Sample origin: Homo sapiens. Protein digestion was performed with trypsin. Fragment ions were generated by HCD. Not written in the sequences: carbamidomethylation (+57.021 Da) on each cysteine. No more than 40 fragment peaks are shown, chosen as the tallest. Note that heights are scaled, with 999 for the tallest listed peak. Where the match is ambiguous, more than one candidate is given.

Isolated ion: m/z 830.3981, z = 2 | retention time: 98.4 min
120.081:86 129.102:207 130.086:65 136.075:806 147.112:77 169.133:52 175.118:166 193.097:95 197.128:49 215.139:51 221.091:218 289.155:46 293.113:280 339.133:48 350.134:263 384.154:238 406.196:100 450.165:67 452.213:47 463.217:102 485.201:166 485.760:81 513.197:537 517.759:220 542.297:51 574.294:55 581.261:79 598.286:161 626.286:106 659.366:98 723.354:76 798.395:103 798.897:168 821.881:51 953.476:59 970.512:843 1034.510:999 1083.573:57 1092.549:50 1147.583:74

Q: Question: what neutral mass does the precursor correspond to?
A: Neutral mass = 2 × (m/z − 1.00728) = 1658.782 Da.

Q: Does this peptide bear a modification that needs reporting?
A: Yes. What should be reported: oxidation on M9.

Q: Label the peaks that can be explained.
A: 1034.51: y8, 970.51: y8-CH4SO, 136.08: imm Y, 513.20: b4, 293.11: YE internal, 350.13: GYE internal, 384.15: b3, 517.76: y8^2+, 221.09: b2, 798.90: precursor-CH4SO^2+ iso1, 175.12: y1, 485.20: a4, 598.29: a5, 626.29: b5, 798.40: precursor-CH4SO^2+, 463.22: GYEI internal, 406.20: YEI internal, 659.37: y5-CH4SO, 193.10: a2, 485.76: y8-CH4SO^2+, 723.35: y5, 1147.58: y9, 574.29: y9^2+, 169.13: PV-CO internal, 821.88: precursor-NH3^2+, 197.13: PV internal

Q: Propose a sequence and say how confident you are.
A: YGYEIPVDM[Oxidation]LCKR, high, 99%

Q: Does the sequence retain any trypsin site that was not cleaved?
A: Count: 1. Location: after K12.